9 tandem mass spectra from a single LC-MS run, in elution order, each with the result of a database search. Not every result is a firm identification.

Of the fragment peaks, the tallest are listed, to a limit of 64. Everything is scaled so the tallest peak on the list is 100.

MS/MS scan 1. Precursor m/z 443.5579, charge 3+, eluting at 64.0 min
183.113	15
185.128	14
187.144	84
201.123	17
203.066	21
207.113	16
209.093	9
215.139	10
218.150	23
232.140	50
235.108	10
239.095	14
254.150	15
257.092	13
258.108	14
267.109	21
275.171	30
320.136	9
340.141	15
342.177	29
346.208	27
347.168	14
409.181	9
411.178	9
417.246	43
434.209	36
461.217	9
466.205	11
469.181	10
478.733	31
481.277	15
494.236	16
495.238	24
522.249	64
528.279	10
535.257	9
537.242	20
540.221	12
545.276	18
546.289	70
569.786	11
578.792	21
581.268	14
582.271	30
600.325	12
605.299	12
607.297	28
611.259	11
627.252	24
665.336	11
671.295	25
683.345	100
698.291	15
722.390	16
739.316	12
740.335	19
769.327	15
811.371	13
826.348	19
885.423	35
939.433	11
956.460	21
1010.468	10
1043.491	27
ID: TALSAW(+15.99)HEAAGAK, probability 0.90
Labelled peaks:
int(AL) 185.128
y2-NH3 201.123
y2 218.150
int(HE) 267.109
y3 275.171
int(W(+15.99)H) 340.141
y7++ 342.177
y4 346.208
int(HEAA) 409.181
int(AW(+15.99)H) 411.178
y5 417.246
y8-H2O++ 434.209
int(W(+15.99)HE) 469.181
y9++ 478.733
y10++ 522.249
y6-H2O 528.279
int(AW(+15.99)HE) 540.221
y6 546.289
y11-H2O++ 569.786
y11++ 578.792
y12-H2O++ 605.299
y7-H2O 665.336
y7 683.345
y8 885.423
y9-NH3 939.433
y9 956.460
y10 1043.491

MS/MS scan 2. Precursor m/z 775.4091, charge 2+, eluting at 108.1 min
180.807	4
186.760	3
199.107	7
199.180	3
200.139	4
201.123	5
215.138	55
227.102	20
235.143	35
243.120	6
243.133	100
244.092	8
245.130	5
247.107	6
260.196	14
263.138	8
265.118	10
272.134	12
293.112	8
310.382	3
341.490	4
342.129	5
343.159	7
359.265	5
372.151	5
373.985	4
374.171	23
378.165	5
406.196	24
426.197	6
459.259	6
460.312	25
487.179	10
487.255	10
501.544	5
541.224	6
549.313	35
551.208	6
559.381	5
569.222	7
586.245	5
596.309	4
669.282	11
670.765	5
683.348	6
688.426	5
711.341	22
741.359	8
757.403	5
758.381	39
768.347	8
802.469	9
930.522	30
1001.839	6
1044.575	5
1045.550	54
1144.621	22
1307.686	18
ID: IEYVN(+0.98)GANEVTVLK, probability 0.99
Labelled peaks:
int(VT) 201.123
a2 215.138
int(YV-CO) 235.143
b2 243.133
int(NE) 244.092
y2 260.196
int(YV) 263.138
int(EY-CO) 265.118
int(EY) 293.112
int(NEV) 343.159
y3 359.265
int(GANE) 372.151
int(YVN(+0.98)) 378.165
b3 406.196
y4 460.312
b4-H2O 487.255
y5 559.381
y6 688.426
y7 802.469
y9 930.522
y10 1045.550
y11 1144.621
y12 1307.686

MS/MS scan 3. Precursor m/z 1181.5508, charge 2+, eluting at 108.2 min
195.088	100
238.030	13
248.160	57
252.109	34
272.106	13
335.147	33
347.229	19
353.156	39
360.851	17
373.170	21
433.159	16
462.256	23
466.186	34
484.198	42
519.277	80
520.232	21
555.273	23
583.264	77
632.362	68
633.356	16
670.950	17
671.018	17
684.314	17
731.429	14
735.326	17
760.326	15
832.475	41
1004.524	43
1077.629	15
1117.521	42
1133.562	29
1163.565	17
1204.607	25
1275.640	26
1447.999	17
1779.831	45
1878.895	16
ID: GHGTMVTSEDAAAEGDTVIGDVTK via the M+1 peak, probability 0.99
Labelled peaks:
b2 195.088
y2 248.160
b3 252.109
b4-H2O 335.147
y3 347.229
b4 353.156
int(GDTV) 373.170
int(TSED) 433.159
y4 462.256
b5-H2O 466.186
b5 484.198
y5 519.277
a6 555.273
b6 583.264
y6 632.362
b7 684.314
y7 731.429
y8 832.475
y10 1004.524
y11 1133.562
y12 1204.607
y13 1275.640

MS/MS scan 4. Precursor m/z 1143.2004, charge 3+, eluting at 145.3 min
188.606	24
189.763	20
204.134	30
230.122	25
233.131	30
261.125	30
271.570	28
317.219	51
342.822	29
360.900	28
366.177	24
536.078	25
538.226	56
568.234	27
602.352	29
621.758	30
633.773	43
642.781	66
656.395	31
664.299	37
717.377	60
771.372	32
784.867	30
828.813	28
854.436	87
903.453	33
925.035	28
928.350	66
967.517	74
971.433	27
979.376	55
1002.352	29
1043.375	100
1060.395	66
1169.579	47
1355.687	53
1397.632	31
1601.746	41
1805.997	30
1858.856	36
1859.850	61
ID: M(+15.99)IDHGENDDKIIAVAADDMSVSDIHDIGDLGK via the M+2 peak, probability 0.90
Labelled peaks:
y2 204.134
a2 233.131
b2 261.125
y3 317.219
int(IDH) 366.177
y6 602.352
b11-H2O++ 633.773
b11++ 642.781
y7 717.377
y8 854.436
b8 928.350
y9 967.517
b9-CH4SO 979.376
b9 1043.375
y11 1169.579
y13 1355.687
b12 1397.632
y15 1601.746
y18 1858.856
y18 isotope 1859.850

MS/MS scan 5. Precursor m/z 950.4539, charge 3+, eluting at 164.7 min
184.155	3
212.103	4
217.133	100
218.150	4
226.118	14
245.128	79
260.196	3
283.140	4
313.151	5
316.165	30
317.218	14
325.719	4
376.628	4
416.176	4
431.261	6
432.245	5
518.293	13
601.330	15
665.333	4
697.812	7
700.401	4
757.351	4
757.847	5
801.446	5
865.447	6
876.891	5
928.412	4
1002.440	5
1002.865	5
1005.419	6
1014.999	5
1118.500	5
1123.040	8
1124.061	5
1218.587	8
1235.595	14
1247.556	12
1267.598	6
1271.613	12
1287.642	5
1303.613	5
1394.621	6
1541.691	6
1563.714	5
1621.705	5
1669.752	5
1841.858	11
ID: PFAPQSEEYRDLEFFQTVM(+15.99)SNGLK, probability 0.90
Labelled peaks:
a2 217.133
int(PQ) 226.118
b2 245.128
y2 260.196
int(PQS) 313.151
b3 316.165
y3 317.218
y4 431.261
y5 518.293
y6-CH4SO 601.330
y6 665.333
y7-CH4SO 700.401
b7 757.351
y8-CH4SO 801.446
y8 865.447
y21-CH4SO++ 1235.595
y21++ 1267.598
y11 1287.642

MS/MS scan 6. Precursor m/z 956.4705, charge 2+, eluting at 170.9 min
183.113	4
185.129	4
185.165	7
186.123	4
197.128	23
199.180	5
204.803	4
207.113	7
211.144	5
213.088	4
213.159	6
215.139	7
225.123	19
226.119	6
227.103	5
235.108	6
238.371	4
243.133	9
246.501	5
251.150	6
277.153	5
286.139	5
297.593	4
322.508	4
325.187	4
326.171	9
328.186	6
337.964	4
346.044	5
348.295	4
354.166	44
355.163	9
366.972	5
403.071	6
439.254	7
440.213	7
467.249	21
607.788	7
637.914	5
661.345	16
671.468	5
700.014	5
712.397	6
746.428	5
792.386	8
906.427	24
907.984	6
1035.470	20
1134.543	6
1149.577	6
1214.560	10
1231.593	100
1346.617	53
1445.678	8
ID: (-18.01)-EIELVDPVENMGAQMVR, probability 0.75
Labelled peaks:
int(LV-CO) 185.165
a2 197.128
b2-H2O 207.113
int(DP) 213.088
int(LV) 213.159
int(IE-CO) 215.139
b2 225.123
int(IE) 243.133
a3 326.171
int(LVD) 328.186
b3 354.166
a4 439.254
int(PVEN) 440.213
b4 467.249
y11-NH3++ 607.788
y6 661.345
y7 792.386
y8 906.427
y9 1035.470
y10 1134.543
y11-NH3 1214.560
y11 1231.593
y12 1346.617
y13 1445.678

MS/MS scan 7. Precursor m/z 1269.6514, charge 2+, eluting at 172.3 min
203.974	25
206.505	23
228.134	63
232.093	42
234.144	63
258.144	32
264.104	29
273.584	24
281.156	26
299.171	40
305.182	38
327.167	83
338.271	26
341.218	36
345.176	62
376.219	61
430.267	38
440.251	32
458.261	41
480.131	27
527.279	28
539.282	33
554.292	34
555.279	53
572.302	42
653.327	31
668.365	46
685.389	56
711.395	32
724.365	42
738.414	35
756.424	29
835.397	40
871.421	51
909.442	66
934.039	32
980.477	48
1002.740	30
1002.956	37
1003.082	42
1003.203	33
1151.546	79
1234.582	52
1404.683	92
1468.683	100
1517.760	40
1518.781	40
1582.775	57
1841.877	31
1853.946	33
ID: SGSIINIASIIGLM(+15.99)GNAGQANYAASK via the M+1 peak, probability 0.99
Labelled peaks:
int(IN) 228.134
b3 232.093
y2 234.144
int(GSI) 258.144
int(NIA) 299.171
y3 305.182
b4-H2O 327.167
int(IIN) 341.218
b4 345.176
y4 376.219
a5 430.267
b5-H2O 440.251
b5 458.261
y5 539.282
b6-H2O 554.292
b6-NH3 555.279
b6 572.302
y6 653.327
b7-NH3 668.365
b7 685.389
y7 724.365
b8-H2O 738.414
b8 756.424
y8-NH3 835.397
y9 909.442
y10 980.477
y12 1151.546
y13-CH4SO 1234.582
y15-CH4SO 1404.683
y15 1468.683
y16-CH4SO 1517.760

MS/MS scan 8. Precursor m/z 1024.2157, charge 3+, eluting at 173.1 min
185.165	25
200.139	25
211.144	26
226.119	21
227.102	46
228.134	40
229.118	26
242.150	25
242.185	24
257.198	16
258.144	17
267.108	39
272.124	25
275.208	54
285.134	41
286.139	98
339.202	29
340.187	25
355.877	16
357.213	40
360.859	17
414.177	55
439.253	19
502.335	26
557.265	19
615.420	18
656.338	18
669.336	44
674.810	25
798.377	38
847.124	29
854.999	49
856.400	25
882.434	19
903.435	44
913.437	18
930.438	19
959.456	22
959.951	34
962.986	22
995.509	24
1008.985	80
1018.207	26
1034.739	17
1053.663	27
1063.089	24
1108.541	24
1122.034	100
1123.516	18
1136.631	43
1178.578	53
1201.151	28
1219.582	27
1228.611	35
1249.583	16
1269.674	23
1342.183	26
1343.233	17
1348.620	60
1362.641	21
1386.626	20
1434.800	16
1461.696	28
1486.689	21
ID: IDGVFHEFSTIDGVREDVPEIVLNLKK via the M+1 peak, probability 0.99
Labelled peaks:
int(LN-CO) 200.139
int(PE) 227.102
int(LN) 228.134
b2 229.118
int(LK) 242.185
y2-H2O 257.198
a3 258.144
int(HE) 267.108
int(DGV) 272.124
y2 275.208
int(FH) 285.134
b3 286.139
int(PEI) 340.187
int(FHE) 414.177
int(VPEI) 439.253
y4 502.335
y5 615.420
b6 669.336
b7 798.377
y15++ 854.999
b17++ 959.456
b17++ isotope 959.951
b18++ 1008.985
parent-NH3+++ 1018.207
y9 1053.663
y19++ 1063.089
b20++ 1122.034
y20++ 1136.631
b21++ 1178.578
y21++ 1201.151
b11-H2O 1228.611
y22++ 1269.674

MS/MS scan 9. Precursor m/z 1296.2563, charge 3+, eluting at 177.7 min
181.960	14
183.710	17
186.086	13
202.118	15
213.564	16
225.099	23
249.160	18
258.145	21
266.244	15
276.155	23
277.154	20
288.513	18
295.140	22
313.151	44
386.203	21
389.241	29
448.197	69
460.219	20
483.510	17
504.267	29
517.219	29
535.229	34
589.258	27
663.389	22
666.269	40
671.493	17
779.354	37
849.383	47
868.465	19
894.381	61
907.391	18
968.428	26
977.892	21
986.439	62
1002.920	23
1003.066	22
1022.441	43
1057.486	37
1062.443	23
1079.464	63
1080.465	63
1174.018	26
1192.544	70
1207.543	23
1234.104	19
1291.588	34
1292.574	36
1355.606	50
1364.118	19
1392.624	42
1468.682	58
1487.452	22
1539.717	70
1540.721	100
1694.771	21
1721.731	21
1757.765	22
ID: YFHSMLDQGIYLAPSQFEAM(+15.99)FTSFAHTDEDLEK via the M+2 peak, probability 0.95
Labelled peaks:
int(QG) 186.086
int(HS) 225.099
int(IY-CO) 249.160
y2-H2O 258.145
y2 276.155
int(IY) 277.154
int(PSQ-H2O) 295.140
int(PSQ) 313.151
y3 389.241
b3 448.197
int(PSQF) 460.219
y4 504.267
b4-H2O 517.219
b4 535.229
int(PSQFE) 589.258
b5 666.269
b6 779.354
y7 849.383
b7 894.381
y8-H2O 968.428
y8 986.439
b8 1022.441
y9 1057.486
b9-NH3 1062.443
b9 1079.464
b9 isotope 1080.465
b10 1192.544
y11 1291.588
b11 1355.606
y12 1392.624
b12 1468.682
b13 1539.717
b13 isotope 1540.721
y15 1757.765

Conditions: The biological source of the sample is Chlorobaculum tepidum TLS. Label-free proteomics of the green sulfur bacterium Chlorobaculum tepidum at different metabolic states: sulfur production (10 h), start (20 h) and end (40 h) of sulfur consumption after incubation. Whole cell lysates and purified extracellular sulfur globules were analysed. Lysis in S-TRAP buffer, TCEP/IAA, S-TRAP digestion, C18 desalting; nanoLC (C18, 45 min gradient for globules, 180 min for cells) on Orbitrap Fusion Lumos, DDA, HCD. The sample: material: whole cell lysate; time: 20 hours post incubation. Peptides were generated by digestion with trypsin. MS/MS fragmentation: HCD.